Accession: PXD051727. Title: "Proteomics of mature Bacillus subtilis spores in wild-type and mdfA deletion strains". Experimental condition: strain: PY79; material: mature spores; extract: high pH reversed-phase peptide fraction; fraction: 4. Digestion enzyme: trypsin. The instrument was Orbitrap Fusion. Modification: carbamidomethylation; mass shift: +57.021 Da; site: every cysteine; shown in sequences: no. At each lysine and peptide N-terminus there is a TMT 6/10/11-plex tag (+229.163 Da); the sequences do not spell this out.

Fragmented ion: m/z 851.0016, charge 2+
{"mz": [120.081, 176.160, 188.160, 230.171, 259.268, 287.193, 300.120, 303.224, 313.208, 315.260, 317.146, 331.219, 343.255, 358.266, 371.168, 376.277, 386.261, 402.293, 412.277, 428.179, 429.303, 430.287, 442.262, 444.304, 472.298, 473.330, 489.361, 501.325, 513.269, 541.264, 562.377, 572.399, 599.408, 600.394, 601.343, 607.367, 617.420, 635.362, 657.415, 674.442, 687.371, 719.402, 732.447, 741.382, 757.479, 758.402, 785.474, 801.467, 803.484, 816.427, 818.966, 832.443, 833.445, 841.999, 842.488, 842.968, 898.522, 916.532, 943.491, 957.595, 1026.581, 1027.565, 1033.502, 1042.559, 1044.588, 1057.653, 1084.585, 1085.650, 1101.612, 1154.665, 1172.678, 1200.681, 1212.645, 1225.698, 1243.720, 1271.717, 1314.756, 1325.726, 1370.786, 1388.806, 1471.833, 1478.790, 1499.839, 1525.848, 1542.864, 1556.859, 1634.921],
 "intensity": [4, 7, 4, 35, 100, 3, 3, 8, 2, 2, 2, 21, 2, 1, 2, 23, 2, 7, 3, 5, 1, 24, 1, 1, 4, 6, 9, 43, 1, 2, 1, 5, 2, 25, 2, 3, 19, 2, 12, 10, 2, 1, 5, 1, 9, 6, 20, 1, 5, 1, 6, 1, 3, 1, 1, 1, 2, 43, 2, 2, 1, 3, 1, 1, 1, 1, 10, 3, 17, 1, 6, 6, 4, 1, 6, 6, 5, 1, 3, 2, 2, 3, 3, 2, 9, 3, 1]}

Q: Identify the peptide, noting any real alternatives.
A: TVAVGQPSDQLK (near certain, 99%)

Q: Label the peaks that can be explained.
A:
y1 376.277
y2 489.361
y3 617.420
y4 732.447
y6 916.532
y7 1044.588
y8 1101.612
y9 1200.681
y10 1271.717
y11 1370.786
b1 331.219
b2 430.287
b3 501.325
b4 600.394
b5 657.415
b6 785.474
b9 1084.585
b10 1212.645
b11 1325.726
y1-18 358.266
y3-18 599.408
y5-18 801.467
y6-18 898.522
y7-18 1026.581
y7-17 1027.565
b2-18 412.277
a1 303.224
a2 402.293
a3 473.330
a4 572.399
a6 757.479
precursor-18(2+) 841.999
precursor-17(2+) 842.488
int. PSD 300.120
int. QPSD 428.179
int. PSDQL 541.264
intact tag 230.171